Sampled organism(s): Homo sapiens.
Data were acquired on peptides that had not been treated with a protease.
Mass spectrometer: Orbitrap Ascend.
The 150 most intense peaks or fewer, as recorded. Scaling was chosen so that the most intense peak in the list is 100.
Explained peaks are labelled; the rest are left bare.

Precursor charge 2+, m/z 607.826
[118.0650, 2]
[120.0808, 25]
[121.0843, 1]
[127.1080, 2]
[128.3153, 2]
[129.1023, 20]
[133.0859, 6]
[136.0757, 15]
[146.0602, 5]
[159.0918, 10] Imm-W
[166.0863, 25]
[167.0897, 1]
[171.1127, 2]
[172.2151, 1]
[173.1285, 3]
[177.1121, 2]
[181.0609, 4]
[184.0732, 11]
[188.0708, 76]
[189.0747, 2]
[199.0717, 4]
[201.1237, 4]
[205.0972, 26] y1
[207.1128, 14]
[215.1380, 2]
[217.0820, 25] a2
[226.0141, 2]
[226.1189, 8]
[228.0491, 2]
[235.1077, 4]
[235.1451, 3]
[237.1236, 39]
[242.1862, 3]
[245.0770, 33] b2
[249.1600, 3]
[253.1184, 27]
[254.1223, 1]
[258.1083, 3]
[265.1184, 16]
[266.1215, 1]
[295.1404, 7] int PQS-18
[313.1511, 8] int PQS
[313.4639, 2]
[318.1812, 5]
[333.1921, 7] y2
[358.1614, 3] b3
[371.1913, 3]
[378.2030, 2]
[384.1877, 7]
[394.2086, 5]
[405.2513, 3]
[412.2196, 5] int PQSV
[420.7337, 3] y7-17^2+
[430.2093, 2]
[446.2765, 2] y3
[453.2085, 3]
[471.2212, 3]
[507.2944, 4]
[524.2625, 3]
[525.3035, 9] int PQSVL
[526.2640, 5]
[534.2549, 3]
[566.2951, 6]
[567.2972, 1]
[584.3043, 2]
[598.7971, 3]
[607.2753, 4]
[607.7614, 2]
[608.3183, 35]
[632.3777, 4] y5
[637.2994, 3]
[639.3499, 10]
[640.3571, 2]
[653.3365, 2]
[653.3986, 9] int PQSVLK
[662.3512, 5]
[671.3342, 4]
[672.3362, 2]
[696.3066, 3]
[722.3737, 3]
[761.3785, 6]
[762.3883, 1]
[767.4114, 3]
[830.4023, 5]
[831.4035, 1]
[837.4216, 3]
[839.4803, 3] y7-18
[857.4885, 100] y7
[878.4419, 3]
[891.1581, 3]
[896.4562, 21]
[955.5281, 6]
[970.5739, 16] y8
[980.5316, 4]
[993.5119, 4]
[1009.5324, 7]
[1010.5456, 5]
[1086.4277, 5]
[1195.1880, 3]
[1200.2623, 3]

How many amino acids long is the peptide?
10 amino acid residues.

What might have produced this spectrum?
DELPQSVLKW
Conf.: 99%
Next best: none
Likely also present: AYKYIQELW [z=2] - b2 at 235.1077, y2 at 318.1812, b4 at 526.2640, b5 at 639.3499, b6 at 767.4114, b7 at 896.4562, b8 at 1009.5324